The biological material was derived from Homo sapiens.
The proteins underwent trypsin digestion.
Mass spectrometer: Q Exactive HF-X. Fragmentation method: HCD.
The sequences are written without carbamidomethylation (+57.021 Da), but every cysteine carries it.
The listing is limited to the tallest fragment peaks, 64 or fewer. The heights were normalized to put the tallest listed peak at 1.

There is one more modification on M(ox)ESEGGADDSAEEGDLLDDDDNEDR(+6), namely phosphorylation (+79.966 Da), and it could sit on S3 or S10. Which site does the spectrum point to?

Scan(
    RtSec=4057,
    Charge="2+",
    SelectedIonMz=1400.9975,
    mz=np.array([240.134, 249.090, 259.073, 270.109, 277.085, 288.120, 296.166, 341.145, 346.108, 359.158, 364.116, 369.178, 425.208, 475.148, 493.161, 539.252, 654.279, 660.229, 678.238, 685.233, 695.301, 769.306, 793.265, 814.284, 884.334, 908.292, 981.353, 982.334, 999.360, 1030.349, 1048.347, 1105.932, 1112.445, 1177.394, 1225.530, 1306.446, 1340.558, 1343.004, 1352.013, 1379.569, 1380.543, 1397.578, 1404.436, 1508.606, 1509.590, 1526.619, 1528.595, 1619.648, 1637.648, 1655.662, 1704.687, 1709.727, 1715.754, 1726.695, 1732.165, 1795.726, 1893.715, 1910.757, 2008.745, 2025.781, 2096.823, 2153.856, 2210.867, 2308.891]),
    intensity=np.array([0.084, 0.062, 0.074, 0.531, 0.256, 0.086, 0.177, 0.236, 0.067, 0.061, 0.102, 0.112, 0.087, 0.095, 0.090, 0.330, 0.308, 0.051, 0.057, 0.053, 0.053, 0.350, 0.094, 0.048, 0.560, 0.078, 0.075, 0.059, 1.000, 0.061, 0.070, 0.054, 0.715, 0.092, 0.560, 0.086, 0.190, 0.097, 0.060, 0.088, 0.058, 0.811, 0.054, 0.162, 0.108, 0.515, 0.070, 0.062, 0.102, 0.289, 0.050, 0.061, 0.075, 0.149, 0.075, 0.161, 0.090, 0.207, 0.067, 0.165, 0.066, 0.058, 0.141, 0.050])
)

The modification resides on S10; written in full, M(ox)ESEGGADDS(ph)AEEGDLLDDDDNEDR(+6). The assignment to S10 agrees with b3 at 364.116, b4 at 493.161 and b8 at 793.265, while the assignment to S3 does not.

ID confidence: confident, 99%
Peaks accounted for: y8 999.360, y12 1397.578, y9 1112.445, y10 1225.530, y7 884.334, y13 1526.619, y6 769.306, y4 539.252, y5 654.279, y14 1655.662, b2 277.085, y17-H3PO4 1910.757, y11 1340.558, y2 296.166, y18-H3PO4 2025.781, y13-H2O 1508.606, y16-H3PO4 1795.726, y15 1726.695, y21-H3PO4 2210.867, y13-NH3 1509.590, b3 364.116, y14-H2O 1637.648, b4-H2O 475.148, b8 793.265, b12-H3PO4 1177.394, b4 493.161, y12-H2O 1379.569, y3 425.208, b13-H3PO4 1306.446, b9 908.292, y8-H2O 981.353, b2-H2O 259.073, b11-H3PO4 1048.347, b3-H2O 346.108, y19-H3PO4 2096.823, a2 249.090, p-H3PO4(2+) 1352.013, y8-NH3 982.334, y12-NH3 1380.543, b7 678.238, y21-H3PO4(2+) 1105.932, b7-H2O 660.229